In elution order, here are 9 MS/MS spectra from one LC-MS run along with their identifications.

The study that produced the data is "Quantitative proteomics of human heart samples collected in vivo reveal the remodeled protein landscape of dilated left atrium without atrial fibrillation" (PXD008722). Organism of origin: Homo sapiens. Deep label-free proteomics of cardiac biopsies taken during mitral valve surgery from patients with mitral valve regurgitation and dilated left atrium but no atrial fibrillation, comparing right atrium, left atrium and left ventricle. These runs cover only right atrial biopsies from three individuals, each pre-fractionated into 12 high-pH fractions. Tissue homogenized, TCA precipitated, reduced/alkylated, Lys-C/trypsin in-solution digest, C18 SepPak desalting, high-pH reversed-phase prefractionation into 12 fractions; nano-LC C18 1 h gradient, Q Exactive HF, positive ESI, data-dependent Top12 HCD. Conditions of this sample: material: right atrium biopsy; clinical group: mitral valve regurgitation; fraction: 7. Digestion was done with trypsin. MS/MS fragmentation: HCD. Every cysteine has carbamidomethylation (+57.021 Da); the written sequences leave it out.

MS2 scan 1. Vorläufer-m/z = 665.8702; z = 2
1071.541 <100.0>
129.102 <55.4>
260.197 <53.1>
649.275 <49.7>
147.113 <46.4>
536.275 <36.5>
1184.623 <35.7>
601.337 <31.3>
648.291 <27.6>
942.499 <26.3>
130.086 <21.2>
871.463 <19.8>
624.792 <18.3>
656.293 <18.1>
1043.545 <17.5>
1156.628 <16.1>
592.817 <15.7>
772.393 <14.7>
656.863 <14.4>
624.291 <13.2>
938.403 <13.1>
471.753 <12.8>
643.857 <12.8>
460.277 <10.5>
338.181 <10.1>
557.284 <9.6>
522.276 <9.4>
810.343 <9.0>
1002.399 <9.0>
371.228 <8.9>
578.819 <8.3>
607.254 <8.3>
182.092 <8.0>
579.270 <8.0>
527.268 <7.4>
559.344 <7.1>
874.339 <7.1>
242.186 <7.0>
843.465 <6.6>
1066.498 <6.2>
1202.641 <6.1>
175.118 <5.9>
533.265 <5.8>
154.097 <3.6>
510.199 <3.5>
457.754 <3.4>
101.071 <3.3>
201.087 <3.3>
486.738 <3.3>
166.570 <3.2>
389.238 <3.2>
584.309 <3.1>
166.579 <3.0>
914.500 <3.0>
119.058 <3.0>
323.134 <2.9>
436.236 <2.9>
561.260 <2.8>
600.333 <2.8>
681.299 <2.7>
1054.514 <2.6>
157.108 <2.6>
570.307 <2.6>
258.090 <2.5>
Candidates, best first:
1. TKREQEVAELK 0.98
Mods: none
Elemental formula: C56H99N17O20
Backbone bonds with an ion: 5 of 10
Fragment matches:
101.071	immonium Q
129.102	y1-H2O
130.086	y1-NH3
147.113	y1
201.087	int(AE)
242.186	y2-H2O
260.197	y2
371.228	y3-H2O
389.238	y3
436.236	b7 2+
460.277	y4
471.753	b8 2+
527.268	b9-H2O 2+
536.275	b9 2+
559.344	y5
584.309	b10-NH3 2+
592.817	b10 2+
656.863	prec-H2O 2+
772.393	b6
843.465	a7
871.463	b7
914.500	a8
942.499	b8
1043.545	a9
1054.514	b9-NH3
1071.541	b9
1156.628	a10
1184.623	b10

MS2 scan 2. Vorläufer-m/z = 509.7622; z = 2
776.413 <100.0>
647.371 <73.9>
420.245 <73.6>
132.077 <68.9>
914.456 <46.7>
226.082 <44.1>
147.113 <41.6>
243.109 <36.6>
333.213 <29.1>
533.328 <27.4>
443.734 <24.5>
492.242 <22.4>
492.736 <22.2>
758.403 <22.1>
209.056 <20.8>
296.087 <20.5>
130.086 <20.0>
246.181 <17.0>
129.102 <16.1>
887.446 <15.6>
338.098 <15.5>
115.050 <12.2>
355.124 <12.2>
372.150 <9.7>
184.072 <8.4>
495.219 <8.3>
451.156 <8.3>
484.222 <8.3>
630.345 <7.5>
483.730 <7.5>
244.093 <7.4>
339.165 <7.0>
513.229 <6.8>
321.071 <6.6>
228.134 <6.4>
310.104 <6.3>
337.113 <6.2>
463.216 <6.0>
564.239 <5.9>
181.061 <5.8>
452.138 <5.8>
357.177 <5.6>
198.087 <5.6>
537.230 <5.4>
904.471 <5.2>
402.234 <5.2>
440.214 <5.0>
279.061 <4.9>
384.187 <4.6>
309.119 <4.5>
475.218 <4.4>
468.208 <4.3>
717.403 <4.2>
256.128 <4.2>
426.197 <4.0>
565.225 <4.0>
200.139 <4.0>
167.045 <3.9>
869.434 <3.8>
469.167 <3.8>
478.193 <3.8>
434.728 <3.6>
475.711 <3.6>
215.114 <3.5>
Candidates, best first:
1. NQENISSVK 0.99
Mods: none
Elemental formula: C41H71N13O17
Backbone bonds with an ion: 8 of 8
Fragment matches:
129.102	y1-H2O
130.086	y1-NH3
147.113	y1
200.139	int(NI-CO)
215.114	a2
226.082	b2-NH3
228.134	int(NI)
243.109	b2
244.093	int(EN)
246.181	y2
333.213	y3
339.165	int(ENI-H2O)
355.124	b3-NH3
357.177	int(ENI)
372.150	b3
402.234	y4-H2O
420.245	y4
443.734	y8-H2O 2+
469.167	b4-NH3
533.328	y5
630.345	y6-NH3
647.371	y6
758.403	y7-H2O
776.413	y7
887.446	y8-NH3
904.471	y8

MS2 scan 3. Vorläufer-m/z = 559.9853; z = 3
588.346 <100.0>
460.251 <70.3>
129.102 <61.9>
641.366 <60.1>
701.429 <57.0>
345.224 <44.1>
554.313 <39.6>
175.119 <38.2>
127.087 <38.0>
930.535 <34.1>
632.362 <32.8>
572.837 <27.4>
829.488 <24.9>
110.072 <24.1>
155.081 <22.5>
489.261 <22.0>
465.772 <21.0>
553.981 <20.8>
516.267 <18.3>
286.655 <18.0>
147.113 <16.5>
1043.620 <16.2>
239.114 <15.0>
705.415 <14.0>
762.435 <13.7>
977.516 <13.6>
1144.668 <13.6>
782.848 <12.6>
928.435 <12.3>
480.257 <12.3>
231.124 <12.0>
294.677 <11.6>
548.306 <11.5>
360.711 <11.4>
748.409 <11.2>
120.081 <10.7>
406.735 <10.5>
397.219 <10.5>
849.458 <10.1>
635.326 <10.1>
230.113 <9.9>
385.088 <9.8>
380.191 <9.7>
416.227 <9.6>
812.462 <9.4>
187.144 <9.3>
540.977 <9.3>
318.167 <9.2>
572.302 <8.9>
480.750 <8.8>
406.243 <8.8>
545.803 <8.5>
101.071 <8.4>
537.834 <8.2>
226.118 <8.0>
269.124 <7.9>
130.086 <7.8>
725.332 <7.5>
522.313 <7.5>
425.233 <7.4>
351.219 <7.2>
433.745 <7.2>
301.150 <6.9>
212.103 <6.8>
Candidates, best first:
1. GPNKHTLTQIKDAVR 0.99
Mods: none
Elemental formula: C72H124N24O22
Backbone bonds with an ion: 13 of 14
Fragment matches:
101.071	immonium Q
110.072	immonium H
127.087	a2
155.081	b2
175.119	y1
212.103	int(PN)
230.113	int(TQ)
239.114	int(HT)
269.124	b3
294.677	y5 2+
318.167	b6 2+
345.224	y3
351.219	y6 2+
380.191	b4-NH3
397.219	b4
406.243	y7-H2O 2+
406.735	y7-NH3 2+
416.227	b8-H2O 2+
425.233	b8 2+
460.251	y4
465.772	y8 2+
480.257	b9-H2O 2+
480.750	b9-NH3 2+
489.261	b9 2+
516.267	b5-H2O
522.313	y9 2+
540.977	y14 3+
545.803	b10 2+
553.981	prec-H2O 3+
554.313	prec-NH3 3+
572.837	y10 2+
588.346	y5
632.362	y11-H2O 2+
635.326	b6
641.366	y11 2+
701.429	y6
705.415	y12 2+
748.409	b7
762.435	y13 2+
812.462	y7-NH3
829.488	y7
849.458	b8
930.535	y8
977.516	b9
1043.620	y9
1144.668	y10

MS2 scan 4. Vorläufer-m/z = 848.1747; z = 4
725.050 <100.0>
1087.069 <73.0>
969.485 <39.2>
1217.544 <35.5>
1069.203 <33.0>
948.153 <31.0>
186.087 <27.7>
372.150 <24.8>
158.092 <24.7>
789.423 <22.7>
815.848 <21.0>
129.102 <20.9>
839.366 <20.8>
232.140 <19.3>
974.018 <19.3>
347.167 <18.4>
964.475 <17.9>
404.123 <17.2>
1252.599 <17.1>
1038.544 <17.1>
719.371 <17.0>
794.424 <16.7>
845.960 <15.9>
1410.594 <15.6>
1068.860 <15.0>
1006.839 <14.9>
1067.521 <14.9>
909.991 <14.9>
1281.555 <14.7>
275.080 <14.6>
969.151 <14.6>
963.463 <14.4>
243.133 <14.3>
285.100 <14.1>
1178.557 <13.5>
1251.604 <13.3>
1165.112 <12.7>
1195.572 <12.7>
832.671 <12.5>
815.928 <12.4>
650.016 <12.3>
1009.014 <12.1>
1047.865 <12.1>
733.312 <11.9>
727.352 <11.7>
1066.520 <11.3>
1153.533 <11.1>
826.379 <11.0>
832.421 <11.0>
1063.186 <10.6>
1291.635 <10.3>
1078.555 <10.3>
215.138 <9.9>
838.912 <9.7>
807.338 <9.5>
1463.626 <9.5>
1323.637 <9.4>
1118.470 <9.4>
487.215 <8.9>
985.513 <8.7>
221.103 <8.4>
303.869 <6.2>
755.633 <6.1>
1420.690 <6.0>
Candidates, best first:
1. NAGEIGEM[+15.9949]KDGVPEGAQLQGPVHRNPTYRPR 0.90
Mods: oxidation on M8
Elemental formula: C143H229N47O47S
Backbone bonds with an ion: 11 of 30
Fragment matches:
158.092	a2
186.087	b2
215.138	int(EI-CO)
243.133	int(EI)
372.150	b4
725.050	y19 3+
789.423	y6
845.960	y14 2+
909.991	y15 2+
969.151	y26 3+
969.485	y26 3+ 13C
974.018	y17 2+
1006.839	y27 3+
1038.544	y18 2+
1068.860	y29 3+
1069.203	y29 3+ 13C
1078.555	y19-NH3 2+
1087.069	y19 2+
1118.470	b11
1165.112	y21 2+
1217.544	b12

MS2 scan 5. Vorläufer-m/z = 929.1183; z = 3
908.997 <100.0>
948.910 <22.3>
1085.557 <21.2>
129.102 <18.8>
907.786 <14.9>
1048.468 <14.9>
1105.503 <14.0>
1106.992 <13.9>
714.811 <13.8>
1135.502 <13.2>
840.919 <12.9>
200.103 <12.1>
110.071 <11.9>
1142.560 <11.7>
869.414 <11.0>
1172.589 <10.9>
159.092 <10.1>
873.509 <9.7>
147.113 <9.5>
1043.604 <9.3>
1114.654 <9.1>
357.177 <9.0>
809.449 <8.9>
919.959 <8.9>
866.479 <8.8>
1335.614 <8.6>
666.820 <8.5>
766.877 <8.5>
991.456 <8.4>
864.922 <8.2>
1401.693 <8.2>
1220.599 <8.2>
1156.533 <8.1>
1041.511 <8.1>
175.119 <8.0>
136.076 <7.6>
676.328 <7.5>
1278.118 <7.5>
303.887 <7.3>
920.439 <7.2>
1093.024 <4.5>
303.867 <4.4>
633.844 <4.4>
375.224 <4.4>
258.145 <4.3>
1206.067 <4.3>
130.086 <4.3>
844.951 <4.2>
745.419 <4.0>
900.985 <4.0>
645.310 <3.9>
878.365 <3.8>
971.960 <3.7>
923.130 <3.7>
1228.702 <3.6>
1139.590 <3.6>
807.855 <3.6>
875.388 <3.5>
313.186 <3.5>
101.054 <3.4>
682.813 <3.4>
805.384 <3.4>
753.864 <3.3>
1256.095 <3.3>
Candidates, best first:
1. M[+15.9949]RGETTLWNPGCDHAGIATQVVVEK 0.90
Mods: oxidation on M1
Elemental formula: C118H189N35O39S2
Backbone bonds with an ion: 10 of 24
Fragment matches:
110.071	immonium H
129.102	y1-H2O
130.086	y1-NH3
147.113	y1
159.092	immonium W
258.145	y2-H2O
313.186	int(AGIA)
375.224	y3
805.384	b7
840.919	y16 2+
873.509	y8
907.786	prec-CH4SO 3+
991.456	b8
1041.511	b9-CH4SO
1043.604	y10
1105.503	b9
1106.992	b20 2+
1114.654	y11
1156.533	b21 2+
1206.067	b22 2+

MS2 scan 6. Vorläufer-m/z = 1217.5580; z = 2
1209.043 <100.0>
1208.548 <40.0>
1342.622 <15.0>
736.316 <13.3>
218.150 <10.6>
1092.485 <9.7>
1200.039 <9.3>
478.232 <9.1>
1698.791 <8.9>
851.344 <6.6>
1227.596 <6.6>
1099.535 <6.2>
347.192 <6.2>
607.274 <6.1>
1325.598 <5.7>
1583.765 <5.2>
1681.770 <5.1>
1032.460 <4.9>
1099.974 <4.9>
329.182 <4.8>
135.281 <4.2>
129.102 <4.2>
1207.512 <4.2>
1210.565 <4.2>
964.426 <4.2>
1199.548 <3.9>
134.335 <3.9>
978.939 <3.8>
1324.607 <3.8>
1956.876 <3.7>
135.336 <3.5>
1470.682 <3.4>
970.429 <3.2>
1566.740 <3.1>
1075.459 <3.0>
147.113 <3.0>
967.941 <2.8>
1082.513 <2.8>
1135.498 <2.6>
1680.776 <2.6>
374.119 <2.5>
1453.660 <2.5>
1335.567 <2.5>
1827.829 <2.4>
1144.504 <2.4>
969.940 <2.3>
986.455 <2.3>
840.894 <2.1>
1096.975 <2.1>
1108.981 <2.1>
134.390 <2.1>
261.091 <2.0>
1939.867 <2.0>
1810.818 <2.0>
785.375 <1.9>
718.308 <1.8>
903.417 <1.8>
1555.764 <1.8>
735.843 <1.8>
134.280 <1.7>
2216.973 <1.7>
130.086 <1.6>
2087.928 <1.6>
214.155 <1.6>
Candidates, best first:
1. QLEEERNSLQDQLDEEMEAK 0.99
Mods: none
Elemental formula: C98H160N28O42S
Backbone bonds with an ion: 17 of 19
Fragment matches:
129.102	y1-H2O
130.086	y1-NH3
147.113	y1
214.155	a2
218.150	y2
261.091	int(EM)
329.182	y3-H2O
347.192	y3
374.119	int(DEE)
478.232	y4
607.274	y5
718.308	y6-H2O
735.843	b12 2+
736.316	y6
785.375	b6
840.894	b14-H2O 2+
851.344	y7
903.417	y15 2+
964.426	y8
967.941	y16 2+
969.940	b16-H2O 2+
970.429	b16-NH3 2+
978.939	b16 2+
986.455	b8
1032.460	y17 2+
1075.459	y9-NH3
1082.513	b9-NH3
1092.485	y9
1096.975	y18 2+
1099.535	b9
1099.974	b18-H2O 2+
1108.981	b18 2+
1135.498	b19-H2O 2+
1144.504	b19 2+
1207.512	y10
1208.548	prec-H2O 2+
1209.043	prec-NH3 2+
1210.565	b10-NH3
1227.596	b10
1324.607	b11-H2O
1325.598	b11-NH3
1335.567	y11
1342.622	b11
1453.660	b12-NH3
1470.682	b12
1555.764	a13
1566.740	b13-NH3
1583.765	b13
1680.776	b14-H2O
1681.770	b14-NH3
1698.791	b14
1810.818	b15-NH3
1827.829	b15
1956.876	b16
2087.928	b17
2216.973	b18

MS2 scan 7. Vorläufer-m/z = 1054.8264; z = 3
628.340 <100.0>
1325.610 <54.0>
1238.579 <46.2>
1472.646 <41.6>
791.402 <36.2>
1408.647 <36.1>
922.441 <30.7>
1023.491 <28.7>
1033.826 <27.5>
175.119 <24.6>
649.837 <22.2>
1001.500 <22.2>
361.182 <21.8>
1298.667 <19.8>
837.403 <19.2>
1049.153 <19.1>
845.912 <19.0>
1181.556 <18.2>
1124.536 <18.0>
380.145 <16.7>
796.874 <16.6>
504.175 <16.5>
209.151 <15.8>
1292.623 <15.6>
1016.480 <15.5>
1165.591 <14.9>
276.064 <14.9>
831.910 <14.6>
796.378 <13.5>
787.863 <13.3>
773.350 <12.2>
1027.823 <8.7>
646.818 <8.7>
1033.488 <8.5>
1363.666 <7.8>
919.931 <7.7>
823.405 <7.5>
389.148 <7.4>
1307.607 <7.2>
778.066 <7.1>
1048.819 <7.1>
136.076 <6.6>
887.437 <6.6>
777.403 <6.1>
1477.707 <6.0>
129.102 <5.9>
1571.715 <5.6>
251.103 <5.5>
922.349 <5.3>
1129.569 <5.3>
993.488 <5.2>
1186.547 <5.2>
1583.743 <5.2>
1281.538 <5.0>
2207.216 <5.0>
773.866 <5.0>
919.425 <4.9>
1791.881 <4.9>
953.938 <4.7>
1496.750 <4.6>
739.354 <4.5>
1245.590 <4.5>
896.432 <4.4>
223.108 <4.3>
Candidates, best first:
1. CDIDIRKDLYANNVM[+15.9949]SGGTTMYPGIADR 0.99
Mods: oxidation on M15
Elemental formula: C132H212N38O46S3
Backbone bonds with an ion: 20 of 27
Fragment matches:
136.076	immonium Y
175.119	y1
276.064	b2
361.182	y3
389.148	b3
504.175	b4
628.340	y6
646.818	b10 2+
739.354	b12 2+
787.863	b13-NH3 2+
791.402	y7
796.378	b13 2+
796.874	b13 2+ 13C
837.403	b14-NH3 2+
845.912	b14 2+
919.425	b15 2+
919.931	b15 2+ 13C
922.441	y8
953.938	b16-H2O 2+
1016.480	b8
1023.491	y9
1033.488	prec-CH4SO 3+
1033.826	prec-CH4SO 3+ 13C
1048.819	prec-H2O 3+
1049.153	prec-NH3 3+
1124.536	y10
1129.569	b9
1181.556	y11
1238.579	y12
1292.623	b10
1307.607	y13-H2O
1325.610	y13
1363.666	b11
1408.647	y14-CH4SO
1472.646	y14
1477.707	b12
1571.715	y15

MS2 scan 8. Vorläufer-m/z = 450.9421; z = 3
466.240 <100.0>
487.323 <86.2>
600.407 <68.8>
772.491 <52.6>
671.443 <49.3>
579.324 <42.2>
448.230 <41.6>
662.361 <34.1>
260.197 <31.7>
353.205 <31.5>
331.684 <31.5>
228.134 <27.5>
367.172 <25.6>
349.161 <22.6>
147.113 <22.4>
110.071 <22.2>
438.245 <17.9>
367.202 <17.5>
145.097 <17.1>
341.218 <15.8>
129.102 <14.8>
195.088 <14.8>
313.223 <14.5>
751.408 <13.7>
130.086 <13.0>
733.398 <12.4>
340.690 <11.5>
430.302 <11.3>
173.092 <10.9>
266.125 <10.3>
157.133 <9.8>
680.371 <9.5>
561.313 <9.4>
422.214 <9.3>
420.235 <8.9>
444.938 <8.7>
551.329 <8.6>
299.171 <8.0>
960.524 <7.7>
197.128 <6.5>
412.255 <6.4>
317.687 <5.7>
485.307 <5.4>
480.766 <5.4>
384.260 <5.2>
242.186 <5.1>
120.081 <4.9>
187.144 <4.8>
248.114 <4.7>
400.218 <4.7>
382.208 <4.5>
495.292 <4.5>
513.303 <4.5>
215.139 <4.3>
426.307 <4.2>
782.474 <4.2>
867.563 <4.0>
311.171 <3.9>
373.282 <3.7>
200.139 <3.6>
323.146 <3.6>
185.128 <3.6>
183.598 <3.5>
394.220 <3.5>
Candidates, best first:
1. HGATVLTALGGILK 0.99
Mods: none
Elemental formula: C61H107N17O17
Backbone bonds with an ion: 12 of 13
Fragment matches:
110.071	immonium H
129.102	y1-H2O
130.086	y1-NH3
145.097	int(AT-CO)
147.113	y1
157.133	int(AL-CO)
173.092	int(AT)
185.128	int(AL)
187.144	y3 2+
195.088	b2
197.128	int(LT-H2O)
215.139	int(LT)
228.134	int(LGG)
242.186	y2-H2O
248.114	b3-H2O
260.197	y2
266.125	b3
299.171	int(ALGG)
331.684	b7-H2O 2+
340.690	b7 2+
341.218	int(LGGI)
349.161	b4-H2O
367.172	b4
367.202	b8-H2O 2+
373.282	y3
430.302	y4
438.245	a5
444.938	prec-H2O 3+
448.230	b5-H2O
466.240	b5
480.766	b11-H2O 2+
487.323	y5
551.329	a6
561.313	b6-H2O
579.324	b6
600.407	y6
662.361	b7-H2O
671.443	y7
680.371	b7
733.398	b8-H2O
751.408	b8
772.491	y8
867.563	y9-H2O
960.524	b11-H2O

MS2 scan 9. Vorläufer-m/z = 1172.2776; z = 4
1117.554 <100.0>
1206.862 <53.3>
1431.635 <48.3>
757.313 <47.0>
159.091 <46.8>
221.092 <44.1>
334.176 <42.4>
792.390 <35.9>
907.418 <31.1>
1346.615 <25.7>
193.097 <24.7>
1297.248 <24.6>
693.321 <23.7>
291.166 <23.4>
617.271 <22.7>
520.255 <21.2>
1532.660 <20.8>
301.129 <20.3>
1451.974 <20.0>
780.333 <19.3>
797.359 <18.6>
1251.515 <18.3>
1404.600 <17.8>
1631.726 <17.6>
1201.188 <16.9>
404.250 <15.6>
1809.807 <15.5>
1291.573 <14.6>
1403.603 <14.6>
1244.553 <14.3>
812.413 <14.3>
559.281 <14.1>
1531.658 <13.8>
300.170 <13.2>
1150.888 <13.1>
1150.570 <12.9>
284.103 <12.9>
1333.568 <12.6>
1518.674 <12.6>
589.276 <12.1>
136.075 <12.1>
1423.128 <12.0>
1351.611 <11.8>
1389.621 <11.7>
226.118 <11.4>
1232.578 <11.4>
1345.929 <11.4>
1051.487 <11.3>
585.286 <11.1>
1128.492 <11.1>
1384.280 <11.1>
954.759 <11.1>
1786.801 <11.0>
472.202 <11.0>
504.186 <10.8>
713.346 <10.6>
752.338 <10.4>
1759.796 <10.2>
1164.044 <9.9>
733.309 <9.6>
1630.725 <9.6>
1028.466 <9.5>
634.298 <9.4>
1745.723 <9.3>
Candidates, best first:
1. GYIWNYGTLPQTWEDPHEKDKSTNCFGDNDPIDVCEIGSK 0.90
Mods: only the fixed ones
Elemental formula: C205H297N53O70S2
Backbone bonds with an ion: 18 of 39
Fragment matches:
136.075	immonium Y
159.091	immonium W
193.097	a2
221.092	b2
226.118	int(PQ)
291.166	y3
300.170	int(IW)
301.129	int(WN)
334.176	b3
404.250	y4
520.255	b4
559.281	y10 2+
617.271	b5-NH3
634.298	b5
693.321	y6
757.313	int(PQTWED)
780.333	b6-NH3
792.390	y7
797.359	b6
907.418	y8
954.759	y25 3+
1051.487	b9-NH3
1117.554	y10
1128.492	y20 2+
1206.862	y31 3+
1232.578	y11
1244.553	y32 3+
1297.248	y34 3+
1346.615	y12
1351.611	y35 3+
1389.621	y36 3+
1423.128	y25-NH3 2+
1431.635	y25 2+
1518.674	y14